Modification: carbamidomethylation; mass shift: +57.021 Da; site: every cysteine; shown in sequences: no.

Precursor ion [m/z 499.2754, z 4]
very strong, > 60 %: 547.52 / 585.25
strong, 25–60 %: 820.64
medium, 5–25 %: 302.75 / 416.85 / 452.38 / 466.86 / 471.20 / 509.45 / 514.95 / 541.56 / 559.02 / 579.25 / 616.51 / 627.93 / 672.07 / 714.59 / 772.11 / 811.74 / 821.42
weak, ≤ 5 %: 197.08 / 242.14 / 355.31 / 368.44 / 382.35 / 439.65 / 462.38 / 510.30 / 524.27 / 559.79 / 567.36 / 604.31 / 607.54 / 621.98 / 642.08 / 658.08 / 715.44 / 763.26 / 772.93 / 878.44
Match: IKIPDLT[Dehydrated]DVNAIDRWSR, probability 0.75; IKIPDLTD[Dehydrated]VNAIDRWSR, probability 0.15
The site of the modification is ambiguous.
Assigned peaks (first sequence): b2 242.14 | y4(2+) 302.75 | b3 355.31 | y6(2+) 416.85 | b4 452.38 | y8(2+) 509.45 | y14(3+) 547.52 | y9(2+) 559.02 | b5 567.36 | y15(3+) 585.25 | y10(2+) 616.51 | y16(3+) 627.93 | y11(2+) 658.08 | y12(2+) 714.59 | y13(2+) 772.11 | y14(2+) 820.64 | b8 878.44

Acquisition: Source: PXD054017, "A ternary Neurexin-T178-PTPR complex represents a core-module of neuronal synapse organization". Species in the dataset: Mus musculus and Rattus norvegicus. Recorded for this sample: material: brain membrane fraction; treatment: affinity purification with anti-GBRA1; method: Orbitrap Elite, CID top10. Protease used: trypsin. Low-resolution MS/MS; allow 0.5 m/z on fragment masses.